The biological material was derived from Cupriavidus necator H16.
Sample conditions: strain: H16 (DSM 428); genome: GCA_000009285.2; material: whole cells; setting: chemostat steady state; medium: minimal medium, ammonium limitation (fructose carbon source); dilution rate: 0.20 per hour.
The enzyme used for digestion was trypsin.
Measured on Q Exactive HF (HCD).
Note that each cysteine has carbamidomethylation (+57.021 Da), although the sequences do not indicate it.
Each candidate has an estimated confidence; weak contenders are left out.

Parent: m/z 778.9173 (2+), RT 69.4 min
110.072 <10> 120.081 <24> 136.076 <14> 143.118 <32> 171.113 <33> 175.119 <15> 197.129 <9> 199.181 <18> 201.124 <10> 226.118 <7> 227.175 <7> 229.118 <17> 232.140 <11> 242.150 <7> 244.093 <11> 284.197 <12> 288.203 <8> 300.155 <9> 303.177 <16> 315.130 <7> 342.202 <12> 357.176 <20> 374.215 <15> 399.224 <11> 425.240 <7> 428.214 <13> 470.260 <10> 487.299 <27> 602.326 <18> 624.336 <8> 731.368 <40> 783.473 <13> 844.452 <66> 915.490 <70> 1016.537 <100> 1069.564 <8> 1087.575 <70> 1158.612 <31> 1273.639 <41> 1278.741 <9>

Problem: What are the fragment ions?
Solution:
* 143.118 = a2
* 171.113 = b2
* 175.119 = y1
* 199.181 = internal LL-CO
* 201.124 = internal LD-CO
* 227.175 = internal LL
* 229.118 = internal LD
* 232.140 = y2
* 284.197 = b3
* 300.155 = internal LDA
* 303.177 = y3
* 342.202 = internal LLD
* 374.215 = y4
* 399.224 = b4
* 470.260 = b5
* 487.299 = y5
* 602.326 = y6
* 624.336 = b7-H2O
* 731.368 = y7
* 844.452 = y8
* 915.490 = y9
* 1016.537 = y10
* 1069.564 = y11-H2O
* 1087.575 = y11
* 1158.612 = y12
* 1273.639 = y13

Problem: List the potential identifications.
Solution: GLLDAATALEDLAAGR
Reliability: 99%

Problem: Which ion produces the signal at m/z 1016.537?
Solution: That peak, m/z 1016.537, is y10: the last 10 residues (TALEDLAAGR), charge 1+.

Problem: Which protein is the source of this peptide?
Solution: Uncharacterized protein (H16_B1106, Q0K277), residues 5 to 20.

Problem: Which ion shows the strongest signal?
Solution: Ion y10 is the peak at m/z 1016.537: the last 10 residues (TALEDLAAGR), charge 1+.